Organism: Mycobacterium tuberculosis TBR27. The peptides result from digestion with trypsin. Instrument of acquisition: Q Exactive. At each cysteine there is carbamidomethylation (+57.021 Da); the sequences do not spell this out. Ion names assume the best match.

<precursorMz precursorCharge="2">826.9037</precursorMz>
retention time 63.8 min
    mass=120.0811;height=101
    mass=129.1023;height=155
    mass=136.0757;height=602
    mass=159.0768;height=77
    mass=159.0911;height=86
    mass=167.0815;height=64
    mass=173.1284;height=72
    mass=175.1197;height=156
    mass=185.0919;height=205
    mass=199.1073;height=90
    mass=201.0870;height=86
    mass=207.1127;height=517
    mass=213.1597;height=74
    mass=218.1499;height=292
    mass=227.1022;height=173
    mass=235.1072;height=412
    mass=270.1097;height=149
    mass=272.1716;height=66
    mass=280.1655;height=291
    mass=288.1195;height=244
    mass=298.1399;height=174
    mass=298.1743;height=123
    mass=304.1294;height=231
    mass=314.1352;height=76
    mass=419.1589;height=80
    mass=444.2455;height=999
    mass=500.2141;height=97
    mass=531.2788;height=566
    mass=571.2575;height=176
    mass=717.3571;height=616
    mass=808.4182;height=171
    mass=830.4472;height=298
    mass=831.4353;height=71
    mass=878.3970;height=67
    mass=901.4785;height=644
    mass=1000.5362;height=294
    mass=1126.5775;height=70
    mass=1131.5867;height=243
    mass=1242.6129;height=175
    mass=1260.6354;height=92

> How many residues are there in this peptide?
15 residues in total.

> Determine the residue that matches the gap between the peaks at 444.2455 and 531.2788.
The residue matching the gap of 87.0333 is serine (S), residue mass 87.0320.

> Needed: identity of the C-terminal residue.
Lysine, K.

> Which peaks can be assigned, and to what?
218.1499 y2 +AK | 444.2455 y4 +PE | 531.2788 y5 +S | 717.3571 y6 +W | 830.4472 y7 +I | 901.4785 y8 +A | 1131.5867 y10 +MV | 1260.6354 y11 +E | 235.1072 b2 +YA | 129.1023 y1-18 | 1242.6129 y11-18 | 304.1294 b3-18 | 207.1127 a2 | 159.0768 int(AS) | 167.0815 int(SP-18) | 185.0919 int(SP) | 199.1073 int(PE-28) | 201.0870 int(AE) | 227.1022 int(PE) | 270.1097 int(SAE-18) | 288.1195 int(SAE) | 298.1399 int(PEA) | 314.1352 int(SPE) | 419.1589 int(SAEM) | 500.2141 int(WSPE) | 136.0757 immonium Y | 159.0911 immonium W

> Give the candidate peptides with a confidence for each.
YASAEMVAIWSPEAK (confidence 99%)